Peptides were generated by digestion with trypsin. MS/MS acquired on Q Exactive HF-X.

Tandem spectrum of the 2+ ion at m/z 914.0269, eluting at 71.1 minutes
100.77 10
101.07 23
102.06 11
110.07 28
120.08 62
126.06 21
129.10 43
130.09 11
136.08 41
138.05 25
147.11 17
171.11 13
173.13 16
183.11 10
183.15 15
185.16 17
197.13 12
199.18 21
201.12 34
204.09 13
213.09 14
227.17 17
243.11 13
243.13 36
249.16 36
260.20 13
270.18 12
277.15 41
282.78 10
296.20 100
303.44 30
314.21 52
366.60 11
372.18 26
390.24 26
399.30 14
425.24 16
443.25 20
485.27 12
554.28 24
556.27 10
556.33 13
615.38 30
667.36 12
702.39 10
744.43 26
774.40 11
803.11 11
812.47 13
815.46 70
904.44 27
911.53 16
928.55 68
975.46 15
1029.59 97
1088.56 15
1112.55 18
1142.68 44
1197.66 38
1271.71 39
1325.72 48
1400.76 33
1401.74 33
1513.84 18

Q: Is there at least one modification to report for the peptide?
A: No, nothing to report.

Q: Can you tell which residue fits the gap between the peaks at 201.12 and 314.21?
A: Taking the difference yields 113.09, in agreement with leucine or isoleucine (L/I), residue mass 113.08.

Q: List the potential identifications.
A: LSLLEELTLAENQLLK
Posterior probability: 99%
Next best: none close

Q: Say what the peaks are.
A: y1 +K 147.11; y2 +L 260.20; y5 +NQL 615.38; y6 +E 744.43; y7 +A 815.46; y8 +L 928.55; y9 +T 1029.59; y10 +L 1142.68; y11 +E 1271.71; y12 +E 1400.76; y13 +L 1513.84; b2 +LS 201.12; b3 +L 314.21; b5 +LE 556.33; y1-H2O 129.10; y1-NH3 130.09; b2-H2O 183.11; b3-H2O 296.20; b6-H2O 667.36; a2 173.13; int. LL-CO 199.18; int. LL 227.17; int. NQ 243.11; int. LE 243.13; int. LEE 372.18; int. SLLE 443.25; imm Q 101.07; imm E 102.06

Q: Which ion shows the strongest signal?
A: The peak at m/z 296.20 belongs to b3-H2O, i.e. the first 3 residues (LSL), charge 1+ after loss of water.

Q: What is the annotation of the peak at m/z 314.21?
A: Ion: b3. m/z: 314.21. Corresponds to the first 3 residues (LSL), charge 1+.